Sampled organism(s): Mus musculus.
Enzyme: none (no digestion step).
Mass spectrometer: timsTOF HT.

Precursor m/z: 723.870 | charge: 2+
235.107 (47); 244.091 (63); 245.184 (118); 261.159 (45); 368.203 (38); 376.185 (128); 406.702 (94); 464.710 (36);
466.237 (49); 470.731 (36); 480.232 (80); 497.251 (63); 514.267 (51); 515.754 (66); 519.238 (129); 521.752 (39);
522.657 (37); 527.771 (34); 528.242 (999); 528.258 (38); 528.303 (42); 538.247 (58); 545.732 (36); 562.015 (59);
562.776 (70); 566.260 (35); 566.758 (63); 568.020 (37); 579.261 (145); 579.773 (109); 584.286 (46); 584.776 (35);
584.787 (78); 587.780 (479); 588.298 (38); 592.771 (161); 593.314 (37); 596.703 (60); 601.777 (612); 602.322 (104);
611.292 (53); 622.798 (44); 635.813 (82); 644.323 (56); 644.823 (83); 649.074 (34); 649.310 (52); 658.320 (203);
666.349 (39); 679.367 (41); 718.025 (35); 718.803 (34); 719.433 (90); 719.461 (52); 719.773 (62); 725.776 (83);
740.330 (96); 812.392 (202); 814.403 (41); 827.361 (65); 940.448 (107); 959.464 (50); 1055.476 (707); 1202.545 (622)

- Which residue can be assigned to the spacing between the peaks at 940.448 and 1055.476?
  Gap of 115.028 observed, consistent with residue mass 115.027 for aspartate (D).

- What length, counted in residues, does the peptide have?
  13 residues long.

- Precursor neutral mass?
  Multiplying (m/z − 1.00728) by 2 gives a neutral mass of 1445.725 Da.

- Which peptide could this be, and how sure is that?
  1) AGDPNRESLDFLL	firm, 99%

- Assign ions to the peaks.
  245.184  y2+
602.322  y10++
244.091  b3+
611.292  b6+
740.330  b7+
827.361  b8+
940.448  b9+
470.731  b9++
1055.476  b10+
528.242  b10++
1202.545  b11+
601.777  b11++
658.320  b12++
593.314  y10-H2O++
519.238  b10-H2O++
592.771  b11-H2O++
649.310  b12-H2O++
261.159  FL internal
368.203  PNR internal
376.185  LDF internal
497.251  PNRE internal